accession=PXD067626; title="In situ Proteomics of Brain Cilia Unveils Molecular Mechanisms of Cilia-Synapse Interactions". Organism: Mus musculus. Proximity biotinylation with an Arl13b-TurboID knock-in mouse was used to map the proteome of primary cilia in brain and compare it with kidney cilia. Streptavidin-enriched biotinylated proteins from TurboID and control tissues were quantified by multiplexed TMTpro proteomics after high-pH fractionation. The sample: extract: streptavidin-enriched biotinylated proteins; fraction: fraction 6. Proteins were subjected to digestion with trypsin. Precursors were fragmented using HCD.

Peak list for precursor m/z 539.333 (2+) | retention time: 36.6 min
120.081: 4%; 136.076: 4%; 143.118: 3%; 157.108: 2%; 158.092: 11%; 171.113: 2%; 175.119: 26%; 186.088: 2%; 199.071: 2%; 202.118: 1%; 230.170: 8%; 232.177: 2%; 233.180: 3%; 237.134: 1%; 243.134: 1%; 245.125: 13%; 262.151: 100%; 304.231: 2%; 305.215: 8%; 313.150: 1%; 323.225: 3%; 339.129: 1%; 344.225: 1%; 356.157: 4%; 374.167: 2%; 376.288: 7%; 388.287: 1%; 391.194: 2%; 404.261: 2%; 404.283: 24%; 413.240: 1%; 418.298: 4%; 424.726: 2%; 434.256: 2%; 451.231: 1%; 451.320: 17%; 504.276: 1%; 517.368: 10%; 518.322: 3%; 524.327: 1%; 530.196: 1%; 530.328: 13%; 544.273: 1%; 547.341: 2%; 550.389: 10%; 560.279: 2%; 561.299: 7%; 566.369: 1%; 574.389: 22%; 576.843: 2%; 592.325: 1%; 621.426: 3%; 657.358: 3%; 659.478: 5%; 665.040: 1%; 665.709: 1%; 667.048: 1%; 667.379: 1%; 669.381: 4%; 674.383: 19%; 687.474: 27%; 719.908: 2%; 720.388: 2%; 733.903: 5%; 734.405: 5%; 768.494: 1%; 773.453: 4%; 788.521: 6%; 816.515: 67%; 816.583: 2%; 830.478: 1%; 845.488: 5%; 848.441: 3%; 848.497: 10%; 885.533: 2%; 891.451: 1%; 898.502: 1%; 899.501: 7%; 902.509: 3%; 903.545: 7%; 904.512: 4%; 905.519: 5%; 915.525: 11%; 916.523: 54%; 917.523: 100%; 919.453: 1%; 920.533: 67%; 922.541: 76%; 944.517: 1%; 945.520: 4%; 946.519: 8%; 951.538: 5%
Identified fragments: 143.118: LG-CO internal, 157.108: y1-H2O, 158.092: y1-NH3, 171.113: LG internal, 175.119: y1, 243.134: IE internal, 245.125: y2-NH3, 262.151: y2, 305.215: cleaved tag, 374.167: y3-NH3, 376.288: a1, 391.194: y3, 404.283: b1, 413.240: LGIE internal, 504.276: y4, 517.368: b2, 530.328: precursor-H2O(2+), 544.273: y5-NH3, 561.299: y5, 574.389: b3, 657.358: y6-NH3, 659.478: a4, 674.383: y6, 687.474: b4, 788.521: a5, 816.515: b5, 885.533: b6-H2O, 903.545: b6
Suggested sequence: (tmtpro)-VLGIESR, firm, 99%
Calculated monoisotopic mass: 1076.6514 Da
Matched intensity: 45%
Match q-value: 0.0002
Measured neutral mass: 1076.651 Da